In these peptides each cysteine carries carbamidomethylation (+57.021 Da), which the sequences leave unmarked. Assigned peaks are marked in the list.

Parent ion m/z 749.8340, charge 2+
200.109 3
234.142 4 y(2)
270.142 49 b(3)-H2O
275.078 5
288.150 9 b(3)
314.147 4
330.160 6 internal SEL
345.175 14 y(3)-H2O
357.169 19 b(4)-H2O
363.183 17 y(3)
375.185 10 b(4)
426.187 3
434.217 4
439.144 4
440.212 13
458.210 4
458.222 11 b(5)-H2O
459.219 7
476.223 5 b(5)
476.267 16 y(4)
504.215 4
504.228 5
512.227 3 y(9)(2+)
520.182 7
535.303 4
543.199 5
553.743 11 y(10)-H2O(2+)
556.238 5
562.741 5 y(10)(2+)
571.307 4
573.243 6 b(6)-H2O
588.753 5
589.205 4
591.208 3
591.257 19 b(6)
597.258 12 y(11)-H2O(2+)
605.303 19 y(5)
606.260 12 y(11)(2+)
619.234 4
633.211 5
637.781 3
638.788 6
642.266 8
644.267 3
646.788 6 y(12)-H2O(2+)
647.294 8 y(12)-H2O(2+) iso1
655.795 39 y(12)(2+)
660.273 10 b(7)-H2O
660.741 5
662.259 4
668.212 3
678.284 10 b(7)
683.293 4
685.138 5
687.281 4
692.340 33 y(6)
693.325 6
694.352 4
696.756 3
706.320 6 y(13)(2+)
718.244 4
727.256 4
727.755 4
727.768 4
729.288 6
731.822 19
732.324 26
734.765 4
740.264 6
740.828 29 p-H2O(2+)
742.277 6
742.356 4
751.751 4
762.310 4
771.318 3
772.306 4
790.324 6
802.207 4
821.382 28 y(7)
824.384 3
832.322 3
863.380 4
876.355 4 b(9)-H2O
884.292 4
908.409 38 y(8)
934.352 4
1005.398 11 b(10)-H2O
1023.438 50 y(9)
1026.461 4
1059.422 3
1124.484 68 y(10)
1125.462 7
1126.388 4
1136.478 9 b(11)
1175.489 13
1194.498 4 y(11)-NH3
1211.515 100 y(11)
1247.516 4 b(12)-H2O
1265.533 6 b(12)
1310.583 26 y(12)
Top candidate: STVSTDSESELESK
How sure: near certain, 99%
Elemental formula: C59H99N15O30 | Error: -9.9 ppm | Matched intensity: 70% | Cleavages seen: 12 of 13 | Residues the ladder does not order: S13-K14

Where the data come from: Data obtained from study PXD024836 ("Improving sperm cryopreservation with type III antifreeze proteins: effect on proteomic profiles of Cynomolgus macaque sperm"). Sample conditions: organism: Macaca fascicularis; material: sperm. Digestion protease: trypsin. Data were collected on timsTOF Pro.